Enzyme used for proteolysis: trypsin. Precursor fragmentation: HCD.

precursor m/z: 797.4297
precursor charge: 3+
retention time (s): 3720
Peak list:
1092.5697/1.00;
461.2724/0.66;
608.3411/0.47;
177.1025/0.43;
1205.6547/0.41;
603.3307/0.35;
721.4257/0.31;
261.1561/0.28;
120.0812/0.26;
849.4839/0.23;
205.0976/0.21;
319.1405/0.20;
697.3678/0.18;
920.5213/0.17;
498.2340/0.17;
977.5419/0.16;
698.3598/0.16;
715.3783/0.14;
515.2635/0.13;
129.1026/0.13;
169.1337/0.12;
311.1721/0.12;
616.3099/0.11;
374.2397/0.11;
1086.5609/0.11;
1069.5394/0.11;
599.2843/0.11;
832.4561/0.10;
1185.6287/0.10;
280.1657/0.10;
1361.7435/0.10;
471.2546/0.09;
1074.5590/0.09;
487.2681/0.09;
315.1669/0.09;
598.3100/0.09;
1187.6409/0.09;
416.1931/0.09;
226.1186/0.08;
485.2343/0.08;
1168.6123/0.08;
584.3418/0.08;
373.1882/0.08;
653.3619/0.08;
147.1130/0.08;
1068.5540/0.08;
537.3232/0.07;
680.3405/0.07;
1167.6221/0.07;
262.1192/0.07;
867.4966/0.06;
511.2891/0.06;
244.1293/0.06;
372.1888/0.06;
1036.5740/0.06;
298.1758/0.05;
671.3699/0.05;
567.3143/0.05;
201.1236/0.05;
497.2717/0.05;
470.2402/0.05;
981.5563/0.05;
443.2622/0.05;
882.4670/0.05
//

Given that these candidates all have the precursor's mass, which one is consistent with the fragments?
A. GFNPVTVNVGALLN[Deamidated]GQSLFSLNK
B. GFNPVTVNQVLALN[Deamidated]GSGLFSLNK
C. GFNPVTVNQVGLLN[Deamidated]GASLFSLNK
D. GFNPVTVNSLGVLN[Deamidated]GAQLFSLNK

It's D: GFNPVTVNSLGVLN[Deamidated]GAQLFSLNK. Count of matched b and y ions: 14 for A, 13 for B, 13 for C and 22 for D.

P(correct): 99%
Peak labels:
120.0812	F immonium
129.1026	y1-H2O
147.1130	y1
177.1025	a2
201.1236	internal VT
205.0976	b2
244.1293	y2-NH3
261.1561	y2
262.1192	internal FN
280.1657	internal PVT-H2O
298.1758	internal PVT
311.1721	internal NPV
315.1669	internal TVN
319.1405	b3
372.1888	internal NSLG
374.2397	y3
416.1931	b4
443.2622	y4-H2O
461.2724	y4
487.2681	a5
498.2340	b5-NH3
511.2891	internal PVTVN
515.2635	b5
599.2843	b6-NH3
603.3307	y11++
608.3411	y5
616.3099	b6
697.3678	b7-H2O
715.3783	b7
721.4257	y6
832.4561	y7-NH3
849.4839	y7
920.5213	y8
977.5419	y9
1036.5740	y20++
1068.5540	b11-H2O
1069.5394	b11-NH3
1074.5590	y10-H2O
1086.5609	b11
1092.5697	y10
1167.6221	b12-H2O
1185.6287	b12
1187.6409	y11-H2O
1205.6547	y11
1361.7435	y13